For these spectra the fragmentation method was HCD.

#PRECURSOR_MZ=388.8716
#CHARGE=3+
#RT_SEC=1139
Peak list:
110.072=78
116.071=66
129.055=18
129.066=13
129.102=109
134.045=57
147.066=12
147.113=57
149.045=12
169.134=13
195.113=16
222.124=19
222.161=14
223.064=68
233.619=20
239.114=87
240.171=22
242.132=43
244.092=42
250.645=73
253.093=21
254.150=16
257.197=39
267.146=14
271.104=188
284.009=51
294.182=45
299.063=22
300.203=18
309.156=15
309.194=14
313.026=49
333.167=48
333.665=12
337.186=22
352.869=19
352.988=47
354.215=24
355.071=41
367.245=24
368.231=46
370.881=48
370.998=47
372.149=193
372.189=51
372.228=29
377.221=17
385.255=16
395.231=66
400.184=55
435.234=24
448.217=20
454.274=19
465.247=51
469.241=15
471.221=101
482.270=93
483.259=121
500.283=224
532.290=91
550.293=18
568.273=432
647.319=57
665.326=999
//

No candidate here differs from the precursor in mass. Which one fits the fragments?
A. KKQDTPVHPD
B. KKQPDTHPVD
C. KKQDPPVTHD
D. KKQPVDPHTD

C (KKQDPPVTHD). Number of matched b and y ions: 8 for A, 5 for B, 12 for C and 5 for D.

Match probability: 0.99
Peaks accounted for:
- y1, 134.05
- y2, 271.10
- y3, 372.15
- y4, 471.22
- y5, 568.27
- y6, 665.33
- y6^2+, 333.17
- b2, 257.20
- b2^2+, 129.10
- b3, 385.26
- b4, 500.28
- b4^2+, 250.65
- y2-18, 253.09
- y6-18, 647.32
- b2-17, 240.17
- b3-18, 367.25
- b3-17, 368.23
- b4-18, 482.27
- b4-17, 483.26
- b4-17^2+, 242.13
- int(PP), 195.11
- int(TH), 239.11
- int(QD), 244.09
- int(PPV), 294.18
- int(KQD), 372.19
- int(PPVT), 395.23
- int(PVTH), 435.23
- int(KQDP), 469.24
- int(PPVTH), 532.29
- Imm-H, 110.07